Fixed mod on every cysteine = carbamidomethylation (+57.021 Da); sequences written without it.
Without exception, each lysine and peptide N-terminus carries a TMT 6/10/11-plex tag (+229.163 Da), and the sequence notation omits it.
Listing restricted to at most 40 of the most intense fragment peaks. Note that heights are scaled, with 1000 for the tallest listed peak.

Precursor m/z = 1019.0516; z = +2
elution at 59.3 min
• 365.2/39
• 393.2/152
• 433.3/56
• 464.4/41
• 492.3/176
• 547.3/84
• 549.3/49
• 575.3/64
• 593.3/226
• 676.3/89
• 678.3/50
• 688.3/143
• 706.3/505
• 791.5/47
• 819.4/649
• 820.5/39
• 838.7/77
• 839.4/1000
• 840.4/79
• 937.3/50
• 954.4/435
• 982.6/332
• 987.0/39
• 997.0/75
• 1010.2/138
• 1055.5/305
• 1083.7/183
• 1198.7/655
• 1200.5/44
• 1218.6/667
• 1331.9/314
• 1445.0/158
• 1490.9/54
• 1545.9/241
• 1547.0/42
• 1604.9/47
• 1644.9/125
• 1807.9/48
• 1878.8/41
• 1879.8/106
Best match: YVTLIYTN[Deamidated]YENGK (99%)
Modifications: deamidation on N8; Elemental formula: C89[13C]8H147N17[15N]2O28; Precursor error: +0.7 ppm; Matched intensity: 94%; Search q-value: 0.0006; Protein match: Glutathione S-transferase P 1 (Gstp1, P19157); Measured neutral mass: 2036.089 Da; Stretches of unproven order: G12-K13
Peak labels:
• 365.2/39 = a1
• 393.2/152 = b1
• 433.3/56 = y2
• 464.4/41 = a2
• 492.3/176 = b2
• 547.3/84 = y3
• 549.3/49 = ?
• 575.3/64 = b3-H2O
• 593.3/226 = b3
• 676.3/89 = y4
• 678.3/50 = a4
• 688.3/143 = b4-H2O
• 706.3/505 = b4
• 791.5/47 = a5
• 819.4/649 = b5
• 820.5/39 = b5 M+1
• 838.7/77 = ?
• 839.4/1000 = y5
• 840.4/79 = y5 M+1
• 937.3/50 = y6-NH3
• 954.4/435 = y6
• 982.6/332 = b6
• 987.0/39 = ?
• 997.0/75 = ?
• 1010.2/138 = precursor-H2O^2
• 1055.5/305 = y7
• 1083.7/183 = b7
• 1198.7/655 = b8
• 1200.5/44 = y8-H2O
• 1218.6/667 = y8
• 1331.9/314 = y9
• 1445.0/158 = y10
• 1490.9/54 = b10
• 1545.9/241 = y11
• 1547.0/42 = y11 M+1
• 1604.9/47 = b11
• 1644.9/125 = y12
• 1807.9/48 = ?
• 1878.8/41 = ?
• 1879.8/106 = ?

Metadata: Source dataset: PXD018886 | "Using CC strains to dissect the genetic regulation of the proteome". The sample was taken from Mus musculus. The sample: material: liver; strain: Collaborative Cross inbred strains (mixed); mixed: 10 Collaborative Cross mice of both sexes plus pooled reference channel. The enzyme used for digestion was trypsin. Peptides were fragmented with CID and the spectra were recorded on Orbitrap Fusion Lumos. The fragment scans are low resolution (about ±0.5 m/z).